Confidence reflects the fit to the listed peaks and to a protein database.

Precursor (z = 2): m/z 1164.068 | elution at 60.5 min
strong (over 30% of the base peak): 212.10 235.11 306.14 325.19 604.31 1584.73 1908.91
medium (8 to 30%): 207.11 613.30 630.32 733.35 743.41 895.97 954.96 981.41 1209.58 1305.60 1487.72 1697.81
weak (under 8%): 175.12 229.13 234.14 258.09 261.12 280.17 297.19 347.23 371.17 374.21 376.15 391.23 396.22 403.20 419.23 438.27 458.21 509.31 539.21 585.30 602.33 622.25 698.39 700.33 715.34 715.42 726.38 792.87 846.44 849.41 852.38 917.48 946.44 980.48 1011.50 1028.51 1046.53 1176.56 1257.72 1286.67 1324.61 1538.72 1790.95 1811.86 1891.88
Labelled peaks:
- y(2) +SK, 234.14
- y(3) +I, 347.23
- y(5) +PC(+57.02), 604.31
- y(6) +E, 733.35
- y(7) +L, 846.44
- y(8) +A, 917.48
- y(9) +T(+27.99), 1046.53
- y(10) +Y, 1209.58
- y(11) +D, 1324.61
- y(13) +PY, 1584.73
- y(13)^2, 792.87
- y(14) +L, 1697.81
- y(14)^2, 849.41
- y(15) +N, 1811.86
- y(16) +P, 1908.91
- y(16)^2, 954.96
- y(17)^2 +L, 1011.50
- b(2) +AY, 235.11
- b(3) +A, 306.14
- b(4) +L, 419.23
- b(6) +PN, 630.32
- b(7) +L, 743.41
- y(6)-18, 715.34
- y(9)-18, 1028.51
- y(16)-17, 1891.88
- y(16)-17^2, 946.44
- b(6)-17, 613.30
- b(7)-17, 726.38
- a(2), 207.11
- a(4), 391.23
- a(6), 602.33
- a(7), 715.42
- internal-PN, 212.10
- internal-PC(+57.02), 258.09
- internal-PY, 261.12
- internal-LPN, 325.19
- internal-PC(+57.02)I, 371.17
- internal-LPY, 374.21
- internal-PYD, 376.15
- internal-ALPN, 396.22
- internal-LPNL, 438.27
- internal-PC(+57.02)IS, 458.21
- internal-PYDY, 539.21
- internal-PNLPY, 585.30
- internal-PNLPYD, 700.33
Assignment: AYALPNLPYDYT(+27.99)ALEPC(+57.02)ISK (highly likely)
Modified residues: formylation on T12 and carbamidomethylation on C17; Intensity explained: 89%; Backbone bonds with an ion: 15 of 19; Observed mass: 2326.121 Da; Order not shown by the fragments: A1-Y2, P8-Y9, P16-C17, S19-K20

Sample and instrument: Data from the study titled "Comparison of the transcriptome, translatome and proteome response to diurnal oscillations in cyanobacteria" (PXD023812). organism=Synechocystis sp. PCC 6803 substr. GT-I. Conditions of this sample: strain: PCC 6803 substrain GT-I; material: cells; medium: BG-11; setting: turbidostat photobioreactor, artificial day-night light regime, 7% CO2. The digestion used trypsin. MS instrument: Q Exactive HF | fragmentation: HCD.